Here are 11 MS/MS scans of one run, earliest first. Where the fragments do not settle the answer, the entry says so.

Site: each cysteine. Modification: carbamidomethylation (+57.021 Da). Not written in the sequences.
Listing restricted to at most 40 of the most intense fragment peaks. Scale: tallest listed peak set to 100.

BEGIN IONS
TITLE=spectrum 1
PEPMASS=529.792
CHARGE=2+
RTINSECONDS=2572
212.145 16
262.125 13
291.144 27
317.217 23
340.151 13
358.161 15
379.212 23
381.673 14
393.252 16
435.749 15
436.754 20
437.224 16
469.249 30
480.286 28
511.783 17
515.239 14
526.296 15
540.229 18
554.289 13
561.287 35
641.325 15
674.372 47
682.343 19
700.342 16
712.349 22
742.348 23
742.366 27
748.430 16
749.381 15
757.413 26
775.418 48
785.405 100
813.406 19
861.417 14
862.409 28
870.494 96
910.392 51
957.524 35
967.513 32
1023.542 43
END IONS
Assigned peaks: 317.217 -> y3 +AVK, 561.287 -> y5 +DE, 674.372 -> y6 +L, 757.413 -> y7 +T[-18.0106], 379.212 -> y7 2+, 870.494 -> y8 +L, 435.749 -> y8 2+, 957.524 -> y9 +S, 742.366 -> b7, 813.406 -> b8 +A, 480.286 -> b5-H2O, 785.405 -> a8, 340.151 -> int LDE-H2O, 358.161 -> int LDE
Shortlist:
- TSLT[-18.0106]LDEAVK | 65%
- TS[-18.0106]LTLDEAVK | 5%
Positional isomers that this scan does not fully resolve.
Precursor neutral mass: 1057.569 Da

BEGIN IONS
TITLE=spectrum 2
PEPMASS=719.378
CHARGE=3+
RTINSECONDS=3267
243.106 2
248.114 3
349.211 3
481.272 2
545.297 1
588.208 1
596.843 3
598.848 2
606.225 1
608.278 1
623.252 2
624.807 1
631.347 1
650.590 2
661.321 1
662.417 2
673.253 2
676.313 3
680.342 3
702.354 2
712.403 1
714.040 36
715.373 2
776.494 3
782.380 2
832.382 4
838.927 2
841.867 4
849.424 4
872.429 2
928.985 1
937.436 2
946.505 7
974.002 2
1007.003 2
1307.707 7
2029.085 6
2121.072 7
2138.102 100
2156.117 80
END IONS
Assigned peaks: 349.211 -> y3 +TTK, 662.417 -> y6 +TVL, 596.843 -> y11 2+, 1307.707 -> y12 +N[+0.9840], 623.252 -> b5, 849.424 -> b7 +LI, 248.114 -> b2-H2O, 606.225 -> b5-NH3, 832.382 -> b7-NH3, 624.807 -> b11-H2O 2+, 838.927 -> b15-H2O 2+, 2156.117 -> prec
Shortlist:
- QHNQDLIN[+0.9840]SSKDLTVLTTK | 90%
PTMs: deamidation on N8; Molecular formula: C91H154N26O34; Precursor neutral mass: 2155.112 Da

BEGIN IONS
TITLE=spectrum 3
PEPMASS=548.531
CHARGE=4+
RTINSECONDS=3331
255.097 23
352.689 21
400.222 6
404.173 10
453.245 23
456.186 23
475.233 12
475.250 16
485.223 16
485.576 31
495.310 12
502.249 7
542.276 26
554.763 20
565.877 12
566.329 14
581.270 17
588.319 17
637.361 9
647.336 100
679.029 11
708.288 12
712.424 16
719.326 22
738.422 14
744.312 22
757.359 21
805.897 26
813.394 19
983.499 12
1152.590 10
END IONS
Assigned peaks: 475.233 -> y3 +YHR, 588.319 -> y4 +L, 542.276 -> y9 2+, 647.336 -> y11 2+ +PI, 813.394 -> y14 2+ +ATC, 453.245 -> b5, 566.329 -> b6 +I, 637.361 -> b7 +A, 738.422 -> b8 +T
Shortlist:
- AT[-18.0106]VAQIATCPITGEAHLYHR | 35%
Precursor neutral mass: 2190.095 Da

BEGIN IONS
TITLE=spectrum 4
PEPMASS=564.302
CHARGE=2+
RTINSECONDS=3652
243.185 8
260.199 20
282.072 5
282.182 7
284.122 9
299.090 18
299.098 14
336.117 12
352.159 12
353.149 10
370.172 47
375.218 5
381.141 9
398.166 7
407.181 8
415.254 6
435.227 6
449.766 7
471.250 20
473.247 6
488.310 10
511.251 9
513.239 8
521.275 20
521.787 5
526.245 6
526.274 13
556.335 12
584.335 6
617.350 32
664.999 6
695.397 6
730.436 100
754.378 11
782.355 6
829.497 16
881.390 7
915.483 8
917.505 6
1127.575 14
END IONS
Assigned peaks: 260.199 -> y2 +LK, 375.218 -> y3 +D, 488.310 -> y4 +L, 617.350 -> y5 +E, 730.436 -> y6 +I, 829.497 -> y7 +V, 415.254 -> y7 2+, 449.766 -> y8 2+ +S[-18.0106], 299.098 -> b3 +NDS[-18.0106], 398.166 -> b4 +V, 511.251 -> b5 +I, 282.072 -> b3-NH3, 381.141 -> b4-NH3, 370.172 -> a4, 282.182 -> int S[-18.0106]VI, 284.122 -> int DS[-18.0106]V
Shortlist:
- NDS[-18.0106]VIELDLK | 70%
- ND[-18.0106]SVIELDLK | 20%
Positional isomers that this scan does not fully resolve.
Precursor neutral mass: 1126.589 Da

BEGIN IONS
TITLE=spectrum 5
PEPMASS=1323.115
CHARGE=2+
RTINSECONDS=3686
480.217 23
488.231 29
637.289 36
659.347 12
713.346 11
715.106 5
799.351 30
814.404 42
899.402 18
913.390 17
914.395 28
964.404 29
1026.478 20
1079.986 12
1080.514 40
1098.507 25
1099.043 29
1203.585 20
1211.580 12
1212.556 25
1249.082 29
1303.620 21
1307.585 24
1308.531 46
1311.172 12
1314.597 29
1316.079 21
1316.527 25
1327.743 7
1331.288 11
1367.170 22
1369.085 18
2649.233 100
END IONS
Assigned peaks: 799.351 -> y7, 913.390 -> y8 +N, 1026.478 -> y9 +I, 488.231 -> b5, 713.346 -> b7 +PQ, 814.404 -> b8 +T, 1314.597 -> prec-NH3 2+
Shortlist:
- TSADIPQTGITADYGQINSAYN[+0.9840]DTK | 60%
Precursor neutral mass: 2644.215 Da

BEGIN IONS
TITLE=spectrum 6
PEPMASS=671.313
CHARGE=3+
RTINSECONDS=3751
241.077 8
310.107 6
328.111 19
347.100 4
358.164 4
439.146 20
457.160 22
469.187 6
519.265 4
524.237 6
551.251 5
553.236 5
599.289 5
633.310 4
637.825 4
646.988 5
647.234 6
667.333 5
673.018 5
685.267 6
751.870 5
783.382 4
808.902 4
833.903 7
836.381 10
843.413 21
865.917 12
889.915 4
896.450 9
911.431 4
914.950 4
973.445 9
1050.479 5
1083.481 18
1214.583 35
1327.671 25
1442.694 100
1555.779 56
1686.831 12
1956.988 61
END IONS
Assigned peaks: 836.381 -> y7, 973.445 -> y8 +H, 551.251 -> y9 2+ +Q, 1214.583 -> y10 +I, 1327.671 -> y11 +L, 1442.694 -> y12 +D, 1555.779 -> y13 +I, 833.903 -> y14 2+ +E[-18.0106], 457.160 -> b4, 685.267 -> b6 +ID, 911.431 -> b8 +LI, 1083.481 -> y9-H2O, 599.289 -> y10-NH3 2+, 889.915 -> y15-NH3 2+, 328.111 -> b3-H2O, 439.146 -> b4-H2O, 347.100 -> int ACD
Shortlist:
- ESEE[-18.0106]IDLIQHACDITEK | 45%
- ES[-18.0106]EEIDLIQHACDITEK | 20%
- E[-18.0106]SEEIDLIQHACDITEK | 10%
- ESE[-18.0106]EIDLIQHACDITEK | 10%
Positional isomers that this scan does not fully resolve.
Organism: Flavobacterium johnsoniae; Precursor neutral mass: 2010.917 Da

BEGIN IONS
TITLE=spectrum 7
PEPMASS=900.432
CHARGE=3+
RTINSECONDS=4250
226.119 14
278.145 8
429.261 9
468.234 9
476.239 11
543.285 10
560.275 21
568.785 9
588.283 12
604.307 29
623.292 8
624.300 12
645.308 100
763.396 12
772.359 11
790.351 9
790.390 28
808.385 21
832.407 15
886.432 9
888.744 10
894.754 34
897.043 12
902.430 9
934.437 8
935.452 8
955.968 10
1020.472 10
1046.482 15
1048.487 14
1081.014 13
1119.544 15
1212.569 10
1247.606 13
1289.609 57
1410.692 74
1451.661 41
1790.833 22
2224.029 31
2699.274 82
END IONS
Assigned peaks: 543.285 -> y5, 935.452 -> y8 +TQY, 468.234 -> y8 2+, 1289.609 -> y11 +PQE, 645.308 -> y11 2+, 1048.487 -> y17 2+, 2224.029 -> y18 +Q, 604.307 -> b5, 790.390 -> b6 +W, 1020.472 -> b8 +TE, 1119.544 -> b9 +V, 1247.606 -> b10 +Q, 1046.482 -> y9-H2O, 1790.833 -> y15-H2O, 894.754 -> prec-NH3 3+, 2699.274 -> prec, 226.119 -> int PQ
Shortlist:
- LYAQQWTEVQYPQETQYDLT[-18.0106]GR | 25%
- LYAQQWTEVQYPQETQYD[-18.0106]LTGR | 10%
Positional isomers that this scan does not fully resolve.
Precursor neutral mass: 2698.274 Da

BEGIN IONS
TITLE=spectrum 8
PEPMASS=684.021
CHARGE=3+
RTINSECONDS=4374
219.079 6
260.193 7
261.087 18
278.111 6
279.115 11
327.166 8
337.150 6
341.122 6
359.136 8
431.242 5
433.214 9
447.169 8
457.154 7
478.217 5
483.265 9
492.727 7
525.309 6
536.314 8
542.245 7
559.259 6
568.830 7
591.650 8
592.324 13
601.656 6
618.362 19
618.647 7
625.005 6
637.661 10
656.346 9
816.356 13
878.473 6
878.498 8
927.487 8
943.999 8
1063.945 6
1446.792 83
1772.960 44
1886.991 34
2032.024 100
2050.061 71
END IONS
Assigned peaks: 260.193 -> y2 +LK, 536.314 -> y4 +EF, 878.498 -> y7 +DKV, 1446.792 -> y13, 1772.960 -> y17, 591.650 -> y17 3+, 1886.991 -> y18 +N, 943.999 -> y18 2+, 278.111 -> b2 +YN, 816.356 -> b8, 618.362 -> y5-NH3, 431.242 -> y7-NH3 2+, 878.473 -> y17-NH3 2+, 261.087 -> b2-NH3, 337.150 -> a3, 2050.061 -> prec, 327.166 -> int SGS[-18.0106]I
Shortlist:
- YNSGS[-18.0106]IPDVSGLDKVEFLK | 20%
- YNS[-18.0106]GSIPDVSGLDKVEFLK | 20%
Positional isomers that this scan does not fully resolve.
Precursor neutral mass: 2049.041 Da

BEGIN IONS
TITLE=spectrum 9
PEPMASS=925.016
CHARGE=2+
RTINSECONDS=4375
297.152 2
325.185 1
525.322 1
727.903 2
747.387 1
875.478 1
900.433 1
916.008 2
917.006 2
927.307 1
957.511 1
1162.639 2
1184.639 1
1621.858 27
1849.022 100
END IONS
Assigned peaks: 1162.639 -> y10, 1621.858 -> y14, 875.478 -> y15 2+ +K, 957.511 -> b9, 1184.639 -> b11 +IN, 916.008 -> prec-H2O 2+, 1849.022 -> prec
Shortlist:
- VKPAQYGNVINYLEIK | 90%
PTMs: none; Molecular formula: C86H137N21O24; Organism: Flavobacterium johnsoniae; Precursor neutral mass: 1848.017 Da

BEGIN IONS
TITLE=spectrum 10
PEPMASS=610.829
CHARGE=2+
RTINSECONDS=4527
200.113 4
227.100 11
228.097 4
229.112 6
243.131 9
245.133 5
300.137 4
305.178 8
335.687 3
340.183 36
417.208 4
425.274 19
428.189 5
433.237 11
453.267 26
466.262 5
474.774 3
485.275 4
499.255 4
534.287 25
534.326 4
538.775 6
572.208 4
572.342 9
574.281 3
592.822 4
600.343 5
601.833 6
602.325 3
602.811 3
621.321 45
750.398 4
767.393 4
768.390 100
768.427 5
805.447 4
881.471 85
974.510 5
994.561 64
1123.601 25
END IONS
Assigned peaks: 305.178 -> y3 +GTK, 433.237 -> y4 +Q, 534.287 -> y5 +T, 621.321 -> y6 +S, 768.390 -> y7 +F, 881.471 -> y8 +L, 994.561 -> y9 +L, 1123.601 -> y10 +E, 227.100 -> b2 +PE, 340.183 -> b3 +L, 453.267 -> b4 +L, 600.343 -> b5 +F, 425.274 -> a4, 572.342 -> a5, 601.833 -> prec-H2O 2+, 602.325 -> prec-NH3 2+, 243.131 -> int EL
Shortlist:
- PELLFSTQGTK | 99%
PTMs: none; Molecular formula: C55H89N13O18; Organism: Flavobacterium johnsoniae; Precursor neutral mass: 1219.643 Da

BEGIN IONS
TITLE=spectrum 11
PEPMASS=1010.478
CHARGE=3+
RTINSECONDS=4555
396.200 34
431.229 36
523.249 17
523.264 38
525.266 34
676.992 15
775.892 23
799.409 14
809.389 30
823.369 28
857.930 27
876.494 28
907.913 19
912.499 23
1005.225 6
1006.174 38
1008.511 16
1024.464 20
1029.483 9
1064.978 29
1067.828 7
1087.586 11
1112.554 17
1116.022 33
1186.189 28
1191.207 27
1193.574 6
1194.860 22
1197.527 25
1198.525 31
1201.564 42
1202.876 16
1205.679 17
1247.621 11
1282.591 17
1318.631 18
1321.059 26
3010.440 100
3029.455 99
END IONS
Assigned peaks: 523.264 -> y5, 799.409 -> y7 +YL, 912.499 -> y8 +L, 1193.574 -> b10, 823.369 -> b14 2+, 1116.022 -> b19 2+, 1197.527 -> b20 2+ +Y, 1282.591 -> b22 2+ +LG, 809.389 -> y14-NH3 2+, 1029.483 -> b9-NH3
Shortlist:
- YESNIN[+0.9840]RPAFSDSYWNTALYLGAGYR | 45%
- YESN[+0.9840]INRPAFSDSYWNTALYLGAGYR | 35%
Positional isomers that this scan does not fully resolve.
Precursor neutral mass: 3028.412 Da

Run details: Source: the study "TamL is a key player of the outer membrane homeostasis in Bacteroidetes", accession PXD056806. In terms of species, the sample is from Flavobacterium johnsoniae. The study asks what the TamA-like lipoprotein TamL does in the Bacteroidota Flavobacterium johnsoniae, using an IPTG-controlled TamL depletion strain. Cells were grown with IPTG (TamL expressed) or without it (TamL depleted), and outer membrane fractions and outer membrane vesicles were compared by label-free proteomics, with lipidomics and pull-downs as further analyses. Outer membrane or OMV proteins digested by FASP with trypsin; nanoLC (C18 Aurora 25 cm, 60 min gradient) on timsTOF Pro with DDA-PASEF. Sample conditions: medium: CYE medium. Enzyme: trypsin. The mass spectrometer was timsTOF Pro.